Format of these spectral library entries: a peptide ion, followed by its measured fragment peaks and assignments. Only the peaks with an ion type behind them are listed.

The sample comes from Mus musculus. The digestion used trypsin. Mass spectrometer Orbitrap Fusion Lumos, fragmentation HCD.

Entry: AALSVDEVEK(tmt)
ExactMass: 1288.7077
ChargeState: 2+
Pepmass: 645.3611
mz: [143.081, 159.113, 173.128, 183.113, 187.108, 201.123, 215.103, 230.170, 245.077, 254.150, 256.166, 272.161, 302.135, 325.187, 343.198, 344.145, 376.276, 415.219, 431.178, 487.308, 505.318, 604.387, 715.419, 733.429, 830.445, 848.456, 947.524, 1016.545, 1034.555, 1147.639]
rel: [12, 9, 3, 4, 6, 11, 3, 24, 10, 6, 10, 4, 7, 21, 9, 6, 42, 3, 3, 7, 70, 45, 11, 40, 5, 100, 26, 4, 34, 3]
label: ["b2+", "internal-SV-CO", "internal-LS-CO", "internal-LS-H2O", "internal-SV", "internal-LS", "internal-VD", "tag ion", "internal-DE", "internal-ALS-H2O", "b3+", "internal-ALS", "internal-SVD", "b4-H2O+", "b4+", "internal-VDE", "y1+", "internal-LSVD", "internal-SVDE", "y2-H2O+", "y2+", "y3+", "y4-H2O+", "y4+", "y5-H2O+", "y5+", "y6+", "y7-H2O+", "y7+", "y8+"]
Confidence in the match: 0.99

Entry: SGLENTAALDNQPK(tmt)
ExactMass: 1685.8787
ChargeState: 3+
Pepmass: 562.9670
mz: [157.133, 185.128, 216.098, 229.118, 230.077, 230.170, 237.168, 243.108, 243.134, 244.129, 258.145, 287.135, 300.155, 376.276, 473.328, 584.267, 584.360, 602.278, 655.304, 656.289, 673.314, 715.429, 726.341, 727.325, 744.352, 813.428, 830.455]
rel: [3, 2, 5, 3, 4, 15, 13, 2, 3, 2, 4, 2, 3, 32, 100, 2, 11, 3, 3, 3, 2, 3, 4, 5, 3, 3, 3]
label: ["internal-AL-CO", "internal-AL", "internal-NT", "internal-LD", "internal-DN", "tag ion", "y2++", "internal-NQ", "internal-LE", "internal-TAA", "b3+", "internal-NTA", "internal-GLE", "y1+", "y2+", "b6-H2O+", "y3-NH3+", "b6+", "b7-H2O+", "b7-NH3+", "b7+", "y4+", "b8-H2O+", "b8-NH3+", "b8+", "y5-NH3+", "y5+"]
Confidence in the match: 0.99

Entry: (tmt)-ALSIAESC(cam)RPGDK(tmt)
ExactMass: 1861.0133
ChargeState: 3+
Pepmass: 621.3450
mz: [230.170, 273.213, 301.208, 323.193, 376.276, 414.292, 501.324, 524.775, 548.325, 609.330, 614.409, 624.815, 645.378, 685.445, 724.873, 743.881, 781.415, 784.452, 814.488, 901.520, 1248.622]
rel: [73, 15, 30, 10, 51, 20, 35, 27, 17, 23, 39, 8, 100, 39, 24, 50, 32, 9, 37, 13, 10]
label: ["tag ion", "a1+", "b1+", "y4++", "y1+", "b2+", "b3+", "y7++", "y3+", "b9++", "b4+", "y9++", "y4+", "b5+", "y11++", "b12++", "y12++", "y5-NH3+", "b6+", "b7+", "y9+"]
Confidence in the match: 0.99

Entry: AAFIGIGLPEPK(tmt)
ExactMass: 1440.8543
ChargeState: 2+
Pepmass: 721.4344
mz: [120.081, 143.118, 171.113, 199.108, 211.144, 227.103, 228.134, 230.170, 290.150, 318.181, 376.276, 389.219, 432.261, 460.256, 473.329, 584.360, 602.370, 612.351, 699.424, 812.508, 869.529, 982.613, 1039.635]
rel: [22, 2, 2, 2, 3, 4, 3, 9, 9, 3, 7, 3, 5, 5, 100, 5, 7, 3, 67, 5, 13, 2, 6]
label: ["F immonium", "internal-IG-CO", "internal-IG", "internal-PE-CO", "internal-LP", "internal-PE", "internal-GIG", "tag ion", "b3+", "internal-FIG", "y1+", "internal-AFIG", "a5+", "b5+", "y2+", "y3-H2O+", "y3+", "b7-H2O+", "y4+", "y5+", "y6+", "y7+", "y8+"]
Confidence in the match: 0.99

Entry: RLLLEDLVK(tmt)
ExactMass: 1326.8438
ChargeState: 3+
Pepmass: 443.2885
mz: [215.139, 230.170, 243.134, 253.166, 270.192, 355.282, 359.250, 366.250, 376.276, 383.277, 468.366, 475.344, 479.334, 496.361, 588.428, 597.408, 608.377, 625.403, 703.455, 722.418, 723.404, 740.430, 825.519, 853.513]
rel: [2, 10, 3, 4, 4, 7, 2, 5, 82, 15, 15, 43, 3, 17, 5, 10, 5, 15, 2, 3, 10, 100, 2, 4]
label: ["internal-LE-CO", "tag ion", "internal-LE", "b2-NH3+", "b2+", "a3+", "y1-NH3+", "b3-NH3+", "y1+", "b3+", "a4+", "y2+", "b4-NH3+", "b4+", "y3+", "a5+", "b5-NH3+", "b5+", "y4+", "b6-H2O+", "b6-NH3+", "b6+", "a7+", "b7+"]
Confidence in the match: 0.99